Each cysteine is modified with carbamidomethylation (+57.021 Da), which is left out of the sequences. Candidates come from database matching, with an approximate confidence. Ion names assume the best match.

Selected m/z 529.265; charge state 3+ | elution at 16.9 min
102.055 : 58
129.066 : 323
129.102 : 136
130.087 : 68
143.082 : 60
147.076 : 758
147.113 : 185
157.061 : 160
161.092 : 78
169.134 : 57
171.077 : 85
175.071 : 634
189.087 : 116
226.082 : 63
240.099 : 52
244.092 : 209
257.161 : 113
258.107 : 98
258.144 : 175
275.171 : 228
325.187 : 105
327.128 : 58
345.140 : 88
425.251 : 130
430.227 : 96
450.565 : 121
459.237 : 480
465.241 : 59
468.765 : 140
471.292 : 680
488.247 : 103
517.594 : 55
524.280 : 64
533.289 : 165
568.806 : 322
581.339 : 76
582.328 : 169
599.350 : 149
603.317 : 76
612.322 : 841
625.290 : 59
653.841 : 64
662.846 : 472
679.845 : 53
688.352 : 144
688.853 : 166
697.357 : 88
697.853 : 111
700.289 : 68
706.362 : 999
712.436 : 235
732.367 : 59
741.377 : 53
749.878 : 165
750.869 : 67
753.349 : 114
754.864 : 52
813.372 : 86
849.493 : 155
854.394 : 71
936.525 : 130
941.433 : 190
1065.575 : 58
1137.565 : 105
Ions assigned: y13++ (706.36), y11++ (612.32), a2 (147.08), y4 (471.29), b2 (175.07), y12++ (662.85), y10++ (568.81), y6 (712.44), y2 (275.17), b3-H2O (244.09), y1 (147.11), y2-NH3 (258.14), y5-NH3 (582.33), y9++ (533.29), y14++ (749.88), b2-H2O (157.06), y7 (849.49), y5 (599.35), y8++ (468.77), y1-H2O (129.10), y7++ (425.25), y8 (936.53), int. ST (189.09), y2-H2O (257.16), y13-NH3++ (697.85), int. QPV (325.19), y13-H2O++ (697.36), b4-H2O (345.14), int. ST-H2O (171.08), int. ST-CO (161.09), y11-H2O++ (603.32), y1-NH3 (130.09), y12-H2O++ (653.84), y9-H2O++ (524.28), imm(E) (102.06), y9 (1065.58)
Possible peptides: {"SSSTSAESHIQPVQK": "99%"}
Molecular formula: C65H108N20O26; Monoisotopic mass: 1584.7744 Da; Share of listed intensity explained: 74%; Bond coverage: 13 of 14; Observed mass: 1584.773 Da; Order taken from the database: P12-V13

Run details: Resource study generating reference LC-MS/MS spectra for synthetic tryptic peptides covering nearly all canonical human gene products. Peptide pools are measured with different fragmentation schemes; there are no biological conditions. Conditions of this sample: run type: standard. The spectra were recorded with HCD fragmentation. These are synthetic peptides, not a digest.